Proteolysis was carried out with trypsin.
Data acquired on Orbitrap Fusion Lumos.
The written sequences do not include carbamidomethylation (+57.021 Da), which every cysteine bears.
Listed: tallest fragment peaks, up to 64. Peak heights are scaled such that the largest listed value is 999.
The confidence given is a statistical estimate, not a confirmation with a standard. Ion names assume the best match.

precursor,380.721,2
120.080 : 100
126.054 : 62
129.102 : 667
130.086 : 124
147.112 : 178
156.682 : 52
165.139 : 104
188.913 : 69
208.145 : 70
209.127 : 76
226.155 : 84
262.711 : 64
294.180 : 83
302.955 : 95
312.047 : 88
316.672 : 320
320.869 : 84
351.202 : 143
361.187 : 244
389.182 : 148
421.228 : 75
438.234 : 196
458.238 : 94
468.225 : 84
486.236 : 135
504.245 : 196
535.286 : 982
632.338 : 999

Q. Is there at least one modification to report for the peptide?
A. Modifications to report: none.

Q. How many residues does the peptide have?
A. Its length is 7 residues.

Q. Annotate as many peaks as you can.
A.
147.112 → y1
294.180 → y2
351.202 → y3
438.234 → y4
535.286 → y5
632.338 → y6
316.672 → y6^2+
226.155 → b2
129.102 → y1-H2O
130.086 → y1-NH3
208.145 → b2-H2O
209.127 → b2-NH3
389.182 → int PSGF
486.236 → int PPSGF
120.080 → imm. F

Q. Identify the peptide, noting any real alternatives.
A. KPPSGFK (confidence 0.99)

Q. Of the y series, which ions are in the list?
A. y1, y2, y3, y4, y5 and y6.

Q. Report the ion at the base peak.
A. m/z 632.338 is identified as y6, representing the last 6 residues (PPSGFK), charge 1+.

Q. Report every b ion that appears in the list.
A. b2.

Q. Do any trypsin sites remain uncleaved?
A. There are none.